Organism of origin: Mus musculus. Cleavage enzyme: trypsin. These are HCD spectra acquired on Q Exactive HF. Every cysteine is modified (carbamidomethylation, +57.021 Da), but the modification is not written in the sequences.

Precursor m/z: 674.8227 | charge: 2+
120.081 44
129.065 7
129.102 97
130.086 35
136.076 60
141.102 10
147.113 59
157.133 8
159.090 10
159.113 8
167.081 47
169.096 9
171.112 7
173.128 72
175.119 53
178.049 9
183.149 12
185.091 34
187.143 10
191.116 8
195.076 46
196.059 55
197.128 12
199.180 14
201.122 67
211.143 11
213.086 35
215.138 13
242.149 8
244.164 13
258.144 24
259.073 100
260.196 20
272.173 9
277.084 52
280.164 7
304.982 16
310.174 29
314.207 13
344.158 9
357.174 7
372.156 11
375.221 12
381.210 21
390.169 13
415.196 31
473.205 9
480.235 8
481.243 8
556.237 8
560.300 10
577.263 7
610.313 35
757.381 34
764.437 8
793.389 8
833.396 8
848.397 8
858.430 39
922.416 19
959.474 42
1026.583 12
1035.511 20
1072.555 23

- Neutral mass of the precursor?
  Using (m/z − 1.00728) × 2, the mass is 1347.631 Da.

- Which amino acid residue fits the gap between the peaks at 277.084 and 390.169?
  The separation is 113.085, consistent with leucine or isoleucine (L/I) at residue mass 113.084.

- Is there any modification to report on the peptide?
  Yes, modified as follows: oxidation on M2.

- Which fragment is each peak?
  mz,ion
120.081,F immonium
129.102,y1-H2O
130.086,y1-NH3
136.076,Y immonium
147.113,y1
213.086,b2-CH4SO
259.073,b2-H2O
277.084,b2
310.174,y2
372.156,b3-H2O
381.210,y3
390.169,b3
473.205,b4-H2O
480.235,y9 2+
610.313,y6
757.381,y7
833.396,b8-CH4SO
858.430,y8
959.474,y9
1072.555,y10

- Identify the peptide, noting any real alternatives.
  1. EM(+15.99)LTTFGTAAYK (confidence 99%)

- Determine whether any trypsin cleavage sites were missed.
  No site was missed.

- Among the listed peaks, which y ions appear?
  y1, y2, y3, y6, y7, y8, y9 and y10.